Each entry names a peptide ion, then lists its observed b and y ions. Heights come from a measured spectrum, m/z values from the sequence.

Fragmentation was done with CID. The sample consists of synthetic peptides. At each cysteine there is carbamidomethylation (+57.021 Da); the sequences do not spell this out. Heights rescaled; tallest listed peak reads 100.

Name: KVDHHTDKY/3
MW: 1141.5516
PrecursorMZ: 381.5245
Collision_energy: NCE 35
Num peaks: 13
182.081 5 y1
240.632 2 b4^2
309.161 11 b5^2
310.176 9 y2
332.158 24 y5^2
343.198 40 b3
400.688 100 y6^2
417.199 9 b7^2
458.201 13 y7^2
480.257 13 b4
481.246 15 b8^2
507.736 15 y8^2
526.251 9 y4

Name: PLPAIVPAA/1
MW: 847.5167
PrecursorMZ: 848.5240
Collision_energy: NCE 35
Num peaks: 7
357.213 2 y4
379.234 5 b4
492.318 18 b5
591.386 100 b6
638.387 10 y7
688.439 3 b7
759.476 6 b8

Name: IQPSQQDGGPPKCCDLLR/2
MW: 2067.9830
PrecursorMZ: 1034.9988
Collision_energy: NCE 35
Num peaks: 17
401.287 3 y3
636.813 1 y11^2
676.345 1 y5
797.379 3 b7
822.385 1 y14^2
836.375 4 y6
911.422 1 b9
914.427 100 y16^2
1061.523 2 y8
1158.576 9 y9
1215.597 2 y10
1272.619 20 y11
1387.646 3 y12
1515.704 1 y13
1668.710 4 b15
1827.848 3 y16
1894.879 1 b17

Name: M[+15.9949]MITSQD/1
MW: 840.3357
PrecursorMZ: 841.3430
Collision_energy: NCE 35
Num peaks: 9
262.103 6 y2
279.083 20 b2
349.135 5 y3
392.167 41 b3
450.183 20 y4
493.215 49 b4
563.267 39 y5
580.247 25 b5
708.305 100 b6

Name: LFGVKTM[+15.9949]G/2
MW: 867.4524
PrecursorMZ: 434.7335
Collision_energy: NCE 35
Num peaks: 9
261.160 37 b2
318.181 3 b3
378.191 4 y7^2
397.217 7 b7^2
417.250 5 b4
452.217 7 y4
551.286 3 y5
608.307 100 y6
755.376 7 y7

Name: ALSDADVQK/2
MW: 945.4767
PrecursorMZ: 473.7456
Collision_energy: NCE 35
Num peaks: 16
147.113 2 y1
185.128 29 b2
272.160 5 b3
275.171 2 y2
374.240 3 y3
381.685 8 y7^2
387.187 3 b4
438.227 5 y8^2
458.225 3 b5
489.267 6 y4
560.304 8 y5
573.251 2 b6
672.320 2 b7
675.331 12 y6
762.363 100 y7
800.378 5 b8

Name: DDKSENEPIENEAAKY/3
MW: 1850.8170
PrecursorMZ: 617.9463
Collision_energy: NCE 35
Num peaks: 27
182.081 4 y1
310.176 9 y2
381.213 3 y3
409.662 5 b7^2
412.693 2 y7^2
452.250 5 y4
458.188 8 b8^2
514.730 4 b9^2
517.761 21 y9^2
575.231 2 b5
579.251 4 b10^2
581.293 2 y5
582.283 3 y10^2
689.274 3 b6
695.336 6 y6
700.794 9 b12^2
736.313 7 b13^2
747.341 3 y13^2
771.831 37 b14^2
811.389 1 y14^2
818.316 18 b7
824.378 9 y7
835.879 100 b15^2
937.463 2 y8
1028.453 2 b9
1034.515 5 y9
1542.655 2 b14

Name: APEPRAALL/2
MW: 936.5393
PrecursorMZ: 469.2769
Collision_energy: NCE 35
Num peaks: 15
169.097 10 b2
245.186 8 y2
298.140 17 b3
311.669 5 b6^2
347.188 2 b7^2
395.193 2 b4
403.730 47 b8^2
433.758 100 y8^2
551.294 2 b5
622.331 3 b6
640.414 54 y6
693.368 14 b7
769.457 22 y7
806.452 29 b8
866.509 2 y8

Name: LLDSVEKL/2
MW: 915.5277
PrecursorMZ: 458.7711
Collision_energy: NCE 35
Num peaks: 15
132.102 2 y1
227.175 31 b2
260.197 5 y2
342.202 9 b3
389.239 9 y3
393.224 12 b7^2
402.229 4 y7^2
429.234 5 b4
488.308 4 y4
528.303 5 b5
575.340 12 y5
657.345 6 b6
690.367 100 y6
785.440 15 b7
803.451 6 y7

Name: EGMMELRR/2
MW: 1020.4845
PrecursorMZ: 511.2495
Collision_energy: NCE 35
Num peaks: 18
175.119 13 y1
187.071 3 b2
287.177 1 y4^2
318.112 3 b3
331.220 2 y2
352.697 4 y5^2
418.217 6 y6^2
424.194 3 b7^2
444.304 13 y3
446.728 100 y7^2
449.152 2 b4
573.347 4 y4
578.195 4 b5
691.279 1 b6
704.387 2 y5
835.428 2 y6
847.380 17 b7
892.449 3 y7

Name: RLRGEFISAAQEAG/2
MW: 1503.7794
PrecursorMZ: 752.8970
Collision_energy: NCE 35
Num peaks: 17
426.294 4 b3
475.215 1 y5
480.275 3 b8^2
483.315 3 b4
515.793 6 b9^2
551.312 9 b10^2
612.358 4 b5
615.341 29 b11^2
633.284 1 y7
679.862 100 b12^2
715.381 18 b13^2
872.510 3 b7
893.436 1 y9
1030.579 1 b9
1101.616 2 b10
1235.601 2 y12
1348.686 2 y13